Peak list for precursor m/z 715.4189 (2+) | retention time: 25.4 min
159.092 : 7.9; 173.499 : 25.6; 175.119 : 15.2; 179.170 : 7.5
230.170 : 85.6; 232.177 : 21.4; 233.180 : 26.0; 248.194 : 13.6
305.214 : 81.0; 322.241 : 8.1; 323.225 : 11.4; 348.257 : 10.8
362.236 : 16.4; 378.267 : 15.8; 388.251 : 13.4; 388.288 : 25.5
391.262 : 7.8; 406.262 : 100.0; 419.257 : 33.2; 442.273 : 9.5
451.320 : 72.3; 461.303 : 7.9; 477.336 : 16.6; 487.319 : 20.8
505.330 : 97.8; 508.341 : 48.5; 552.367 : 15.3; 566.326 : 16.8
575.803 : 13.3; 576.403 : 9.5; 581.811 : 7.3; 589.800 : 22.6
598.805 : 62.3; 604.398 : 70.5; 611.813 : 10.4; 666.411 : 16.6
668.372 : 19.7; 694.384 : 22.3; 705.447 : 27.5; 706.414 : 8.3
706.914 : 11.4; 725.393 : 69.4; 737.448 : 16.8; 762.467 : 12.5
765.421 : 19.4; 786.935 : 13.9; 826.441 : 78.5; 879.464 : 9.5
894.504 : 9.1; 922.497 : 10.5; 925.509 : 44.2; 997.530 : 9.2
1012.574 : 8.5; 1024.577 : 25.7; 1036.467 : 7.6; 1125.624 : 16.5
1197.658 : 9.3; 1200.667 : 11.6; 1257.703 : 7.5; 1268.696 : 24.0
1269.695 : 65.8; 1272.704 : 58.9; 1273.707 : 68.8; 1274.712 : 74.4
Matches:
1. (tmtpro)-TVVTGC(cam)GK(tmtpro) [secure, 99%]
Cleavages seen: 7 of 7; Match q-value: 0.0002; Protein's organism: Rattus norvegicus; Order not shown by the fragments: none
Explained peaks:
mz,ion
305.214,intact tag
378.267,a1
406.262,b1
451.320,y1
477.336,a2
487.319,b2-H2O
505.330,b2
508.341,y2
576.403,a3
604.398,b3
668.372,y3
705.447,b4
706.414,precursor-H2O^2+
706.914,precursor-NH3^2+
725.393,y4
762.467,b5
826.441,y5
894.504,a6
922.497,b6
925.509,y6
1024.577,y7
Probable co-eluting peptide: (tmtpro)-NFQANTK(tmtpro)/2 at m/z 715.91, with y2 552.367, b2 566.326, y3 666.411, b3 694.384, y4 737.448, b4 765.421, b5 879.464, y6 1012.574

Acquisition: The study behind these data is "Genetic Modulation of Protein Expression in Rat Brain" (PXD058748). The biological material was derived from Rattus norvegicus. Conditions of this sample: material: whole brain. Digestion was done with trypsin. Instrument used: Orbitrap Fusion. Fragmentation used: HCD.